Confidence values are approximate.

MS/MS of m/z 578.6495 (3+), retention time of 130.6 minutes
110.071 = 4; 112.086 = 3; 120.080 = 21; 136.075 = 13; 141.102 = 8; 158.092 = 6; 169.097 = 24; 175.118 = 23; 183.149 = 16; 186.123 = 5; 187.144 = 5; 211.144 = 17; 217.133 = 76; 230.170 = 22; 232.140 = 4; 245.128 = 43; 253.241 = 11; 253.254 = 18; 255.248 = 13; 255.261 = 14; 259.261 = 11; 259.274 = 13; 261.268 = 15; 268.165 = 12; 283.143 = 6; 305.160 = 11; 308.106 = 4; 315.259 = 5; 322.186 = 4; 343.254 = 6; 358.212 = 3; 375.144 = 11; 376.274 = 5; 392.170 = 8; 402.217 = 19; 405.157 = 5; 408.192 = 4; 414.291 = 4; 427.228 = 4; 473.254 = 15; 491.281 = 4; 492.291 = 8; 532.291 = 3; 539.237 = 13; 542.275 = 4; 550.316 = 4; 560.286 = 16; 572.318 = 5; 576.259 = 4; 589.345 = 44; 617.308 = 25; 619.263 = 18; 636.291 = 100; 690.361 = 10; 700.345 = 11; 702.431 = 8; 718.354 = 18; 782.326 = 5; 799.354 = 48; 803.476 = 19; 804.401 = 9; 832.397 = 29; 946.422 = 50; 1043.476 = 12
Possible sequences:
1. [TMT6plex]-GDASGTNVTLPAVFR (almost certain)
Modifications: a TMT 6/10/11-plex tag on the N-terminus
Elemental formula: C73[13C]4H125N20[15N]O24
Precursor mass error: -2.5 ppm
Share of listed intensity explained: 36%
Bond coverage: 12 of 14
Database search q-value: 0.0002
Measured neutral mass: 1732.927 Da
Fragment assignments: Imm-R-NH3 = 112.086; Imm-F = 120.080; y1-NH3 = 158.092; y1 = 175.118; tag ion = 230.170; PAV internal = 268.165; y2-NH3 = 305.160; y2 = 322.186; b2 = 402.217; b3 = 473.254; y4 = 492.291; a4 = 532.291; b4-H2O = 542.275; y10-H2O++ = 550.316; b4 = 560.286; y5-NH3 = 572.318; y5 = 589.345; b5 = 617.308; a6 = 690.361; b6-H2O = 700.345; y6 = 702.431; b6 = 718.354; y7 = 803.476; a7 = 804.401; b7 = 832.397

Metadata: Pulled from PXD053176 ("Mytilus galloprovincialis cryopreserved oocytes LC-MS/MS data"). Biological source: Mytilus galloprovincialis. Sample conditions: material: oocytes; multiplexed conditions: seawater control, DMSO 1.5 M, ethylene glycol 1.5 M, each cryoprotectant with flash freezing or monitored slow freezing; fraction: 5. The peptides result from digestion with trypsin. The instrument used was LTQ Orbitrap Elite.